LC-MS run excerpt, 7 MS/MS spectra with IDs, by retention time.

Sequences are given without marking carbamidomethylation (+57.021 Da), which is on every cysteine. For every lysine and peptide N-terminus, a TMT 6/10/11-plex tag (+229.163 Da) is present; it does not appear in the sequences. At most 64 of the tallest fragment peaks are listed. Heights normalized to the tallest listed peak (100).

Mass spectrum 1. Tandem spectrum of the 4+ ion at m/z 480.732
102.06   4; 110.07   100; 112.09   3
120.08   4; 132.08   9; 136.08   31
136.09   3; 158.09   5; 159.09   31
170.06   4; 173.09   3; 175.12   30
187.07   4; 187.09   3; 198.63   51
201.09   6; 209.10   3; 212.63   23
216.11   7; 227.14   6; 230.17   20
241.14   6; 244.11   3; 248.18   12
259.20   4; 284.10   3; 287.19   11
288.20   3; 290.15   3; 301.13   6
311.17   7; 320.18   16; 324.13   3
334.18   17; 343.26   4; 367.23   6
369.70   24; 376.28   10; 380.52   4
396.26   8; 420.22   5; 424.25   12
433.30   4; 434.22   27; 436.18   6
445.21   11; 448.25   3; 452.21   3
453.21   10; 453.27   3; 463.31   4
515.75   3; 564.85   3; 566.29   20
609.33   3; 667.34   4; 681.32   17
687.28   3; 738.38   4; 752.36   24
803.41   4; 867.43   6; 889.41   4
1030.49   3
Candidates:
* GHGWAEYHADIYDR as its M+1 isotope (0.99)
Order taken from the database: none
Explained peaks:
y1 175.12
y2 290.15
y3 453.21
y4 566.29
y5 681.32
y6 752.36
y7 889.41
y7^2 445.21
b1 287.19
b2 424.25
b2^2 212.63
b3^2 241.14
b4 667.34
b4^2 334.18
b5 738.38
b5^2 369.70
b6 867.43
b6^2 434.22
b7 1030.49
b7^2 515.75
y1-NH3 158.09
y3-NH3 436.18
a1 259.20
a2 396.26
a3 453.27
int(AE-CO) 173.09
int(AD) 187.07
int(AE) 201.09
int(HA) 209.10
int(GW-CO) 216.11
int(GW) 244.11
int(YH) 301.13
int(HAD) 324.13
imm(E) 102.06
imm(H) 110.07
imm(R-NH3) 112.09
imm(Y) 136.08
imm(W) 159.09
intact tag 230.17

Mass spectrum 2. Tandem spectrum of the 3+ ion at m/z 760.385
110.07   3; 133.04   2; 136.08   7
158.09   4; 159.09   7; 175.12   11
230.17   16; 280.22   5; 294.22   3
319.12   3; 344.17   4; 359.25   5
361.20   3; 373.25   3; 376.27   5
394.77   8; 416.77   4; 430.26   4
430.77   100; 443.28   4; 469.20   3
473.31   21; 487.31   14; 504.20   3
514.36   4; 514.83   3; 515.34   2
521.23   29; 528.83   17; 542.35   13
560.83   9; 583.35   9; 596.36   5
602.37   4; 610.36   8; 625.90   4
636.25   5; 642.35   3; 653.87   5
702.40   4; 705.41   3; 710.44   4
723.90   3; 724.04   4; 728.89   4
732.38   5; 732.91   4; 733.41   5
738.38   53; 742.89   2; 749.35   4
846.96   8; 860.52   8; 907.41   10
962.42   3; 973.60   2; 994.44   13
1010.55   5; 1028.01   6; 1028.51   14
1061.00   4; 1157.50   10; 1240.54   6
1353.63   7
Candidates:
* KGTDIM[Oxidation]YSGTIDCWR as its M+2 isotope (0.99)
Order taken from the database: G2-T3, G9-T10
Explained peaks:
y1 175.12
y2 361.20
y3 521.23
y4 636.25
y5 749.35
y7 907.41
y8 994.44
y9 1157.50
b1^2 294.22
b3^2 373.25
b4 860.52
b4^2 430.77
b5 973.60
b5^2 487.31
b6^2 560.83
b7^2 642.35
y1-NH3 158.09
y2-NH3 344.17
y3-NH3 504.20
y10-CH4SO 1240.54
y11-CH4SO 1353.63
prec-CH4SO^3 738.38
imm(C(cam)) 133.04
imm(Y) 136.08
imm(W) 159.09
intact tag 230.17

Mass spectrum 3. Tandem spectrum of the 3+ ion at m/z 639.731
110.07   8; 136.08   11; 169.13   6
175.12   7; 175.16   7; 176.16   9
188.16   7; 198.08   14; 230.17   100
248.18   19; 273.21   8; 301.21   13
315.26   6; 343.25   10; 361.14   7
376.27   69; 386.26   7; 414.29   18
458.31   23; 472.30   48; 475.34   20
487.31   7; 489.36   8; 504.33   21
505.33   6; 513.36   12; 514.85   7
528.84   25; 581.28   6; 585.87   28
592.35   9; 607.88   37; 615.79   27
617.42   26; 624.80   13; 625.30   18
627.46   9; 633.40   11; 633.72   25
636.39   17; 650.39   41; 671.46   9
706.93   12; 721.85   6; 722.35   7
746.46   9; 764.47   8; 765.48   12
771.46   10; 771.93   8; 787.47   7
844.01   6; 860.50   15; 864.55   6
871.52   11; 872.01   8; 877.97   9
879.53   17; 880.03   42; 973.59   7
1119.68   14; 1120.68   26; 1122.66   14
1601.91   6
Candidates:
* LKNELNELQK as its M+1 isotope (0.99)
Order taken from the database: K2-E4
Explained peaks:
y1 376.27
y2 504.33
y3 617.42
y4 746.46
y5 860.50
y6 973.59
y9^2 787.47
b1 343.25
b4^2 472.30
b5^2 528.84
b6^2 585.87
b7^2 650.39
b8^2 706.93
y2-NH3 487.31
a1 315.26
prec-H2O^3 633.40
prec-NH3^3 633.72
intact tag 230.17

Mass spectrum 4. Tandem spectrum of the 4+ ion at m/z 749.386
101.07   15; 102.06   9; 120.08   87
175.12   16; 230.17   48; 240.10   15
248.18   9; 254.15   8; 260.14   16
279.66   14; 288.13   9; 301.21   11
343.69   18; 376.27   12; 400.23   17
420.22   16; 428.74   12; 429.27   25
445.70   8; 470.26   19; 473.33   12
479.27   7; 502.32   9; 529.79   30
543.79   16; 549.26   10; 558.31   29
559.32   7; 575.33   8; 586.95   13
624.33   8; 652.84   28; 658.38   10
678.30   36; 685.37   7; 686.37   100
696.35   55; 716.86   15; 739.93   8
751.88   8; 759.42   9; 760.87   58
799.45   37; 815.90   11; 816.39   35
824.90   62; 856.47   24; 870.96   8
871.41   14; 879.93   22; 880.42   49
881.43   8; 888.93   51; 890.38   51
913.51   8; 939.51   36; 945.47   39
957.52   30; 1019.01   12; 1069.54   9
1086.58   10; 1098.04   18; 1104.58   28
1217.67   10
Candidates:
* AQEQIGTFIQQESGKPDEESSAR as its M+1 isotope (0.99)
Order taken from the database: G14-K15, P16-D17, S20-A22
Explained peaks:
y1 175.12
y4 420.22
y5 549.26
y6 678.30
y8 890.38
y8^2 445.70
y10^2 652.84
y11^2 696.35
y12^2 760.87
y13^2 824.90
y14^2 888.93
y15^2 945.47
y16^2 1019.01
y17^2 1069.54
y18^2 1098.04
b1 301.21
b2 429.27
b3 558.31
b4 686.37
b5 799.45
b6 856.47
b7 957.52
b8 1104.58
b9 1217.67
y12-H2O^2 751.88
y13-H2O^2 815.90
y13-NH3^2 816.39
y14-H2O^2 879.93
y14-NH3^2 880.42
b7-H2O 939.51
b8-H2O 1086.58
imm(Q) 101.07
imm(E) 102.06
imm(F) 120.08
intact tag 230.17

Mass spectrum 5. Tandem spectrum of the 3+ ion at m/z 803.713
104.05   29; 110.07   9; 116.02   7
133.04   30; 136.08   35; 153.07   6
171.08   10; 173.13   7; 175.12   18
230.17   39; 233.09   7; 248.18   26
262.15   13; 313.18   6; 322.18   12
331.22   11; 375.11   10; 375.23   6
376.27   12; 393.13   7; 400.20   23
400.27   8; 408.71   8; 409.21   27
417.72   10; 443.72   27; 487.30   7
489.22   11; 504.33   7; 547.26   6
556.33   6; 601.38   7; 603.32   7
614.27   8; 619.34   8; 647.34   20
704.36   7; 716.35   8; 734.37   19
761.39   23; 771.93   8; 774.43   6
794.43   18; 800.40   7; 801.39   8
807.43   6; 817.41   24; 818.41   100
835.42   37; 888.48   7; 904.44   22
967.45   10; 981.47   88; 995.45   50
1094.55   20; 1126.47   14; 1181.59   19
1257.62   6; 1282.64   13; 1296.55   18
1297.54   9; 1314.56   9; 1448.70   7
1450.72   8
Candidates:
* GLSCSTCMTSLYGGTNNLSR as its M+1 isotope (0.99)
Order taken from the database: G1-L2
Explained peaks:
y1 175.12
y2 262.15
y3 375.23
y5 603.32
y6 704.36
y7 761.39
y8 818.41
y9 981.47
y10 1094.55
y11 1181.59
y12 1282.64
b2 400.27
b3 487.30
b4 647.34
b5 734.37
b6 835.42
b7 995.45
b10 1314.56
y8-H2O 800.40
y8-NH3 801.39
b5-H2O 716.35
b6-H2O 817.41
b10-H2O 1296.55
a4 619.34
a6 807.43
a7 967.45
int(MT) 233.09
int(TCM-H2O) 375.11
int(TCM) 393.13
imm(M) 104.05
imm(C(cam)) 133.04
imm(Y) 136.08
intact tag 230.17

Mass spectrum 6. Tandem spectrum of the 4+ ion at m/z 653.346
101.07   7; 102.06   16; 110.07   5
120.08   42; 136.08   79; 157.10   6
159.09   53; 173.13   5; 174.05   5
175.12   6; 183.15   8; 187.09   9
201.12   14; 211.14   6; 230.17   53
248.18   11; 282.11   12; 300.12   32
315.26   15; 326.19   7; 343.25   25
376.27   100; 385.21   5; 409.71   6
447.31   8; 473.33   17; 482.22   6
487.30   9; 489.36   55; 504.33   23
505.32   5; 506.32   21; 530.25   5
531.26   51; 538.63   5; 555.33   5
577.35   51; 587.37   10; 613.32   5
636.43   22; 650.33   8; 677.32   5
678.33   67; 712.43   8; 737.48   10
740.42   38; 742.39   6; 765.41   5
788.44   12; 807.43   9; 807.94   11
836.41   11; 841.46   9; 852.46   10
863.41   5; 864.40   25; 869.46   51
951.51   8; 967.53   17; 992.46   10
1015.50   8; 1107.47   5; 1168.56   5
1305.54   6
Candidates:
* LYAYEPSDISLLYSNM[Oxidation]QK as its M+1 isotope (0.99)
Order taken from the database: P6-D8, I9-L12, Y13-S14
Explained peaks:
y1 376.27
y2 504.33
y3^2 326.19
y4 765.41
y6 1015.50
b1 343.25
b2 506.32
b3 577.35
b4 740.42
b5 869.46
b8 1168.56
y2-NH3 487.30
y3-CH4SO 587.37
y5-CH4SO 788.44
y6-CH4SO 951.51
a1 315.26
a5 841.46
int(PSD-H2O) 282.11
int(PSD) 300.12
int(PSDISL) 613.32
imm(Q) 101.07
imm(E) 102.06
imm(Y) 136.08
intact tag 230.17

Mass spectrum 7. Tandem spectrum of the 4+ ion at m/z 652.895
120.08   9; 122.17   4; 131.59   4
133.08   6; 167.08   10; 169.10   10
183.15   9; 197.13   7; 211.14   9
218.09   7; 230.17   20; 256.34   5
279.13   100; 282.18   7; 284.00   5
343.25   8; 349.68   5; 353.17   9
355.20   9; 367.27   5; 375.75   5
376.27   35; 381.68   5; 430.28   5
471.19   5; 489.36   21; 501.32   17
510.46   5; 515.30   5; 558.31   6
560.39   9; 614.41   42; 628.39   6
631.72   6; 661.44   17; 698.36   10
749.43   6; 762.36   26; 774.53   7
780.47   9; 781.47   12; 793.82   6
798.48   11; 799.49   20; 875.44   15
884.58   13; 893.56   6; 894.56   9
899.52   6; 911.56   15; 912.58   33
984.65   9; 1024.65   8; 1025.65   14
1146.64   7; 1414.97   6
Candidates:
* AQEM[Oxidation]GLPVGTPAILPIITALK as its M+1 isotope (0.90)
Order taken from the database: A1-E3, M4-G5, P7-L14, P15-I16
Explained peaks:
y1 376.27
y2 489.36
y3 560.39
y4 661.44
y5 774.53
y7 984.65
b3 558.31
b5 762.36
b6 875.44
b5-CH4SO 698.36
int(PAI) 282.18
int(PVGT) 355.20
intact tag 230.17

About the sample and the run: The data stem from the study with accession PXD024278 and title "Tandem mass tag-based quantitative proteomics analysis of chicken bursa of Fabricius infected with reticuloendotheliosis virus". This sample is of Gallus gallus origin. Sample details: strain: specific-pathogen-free chicken; material: bursa of Fabricius; fraction: 5. The digesting enzyme was trypsin. Note that the data were acquired on Q Exactive Plus with HCD fragmentation.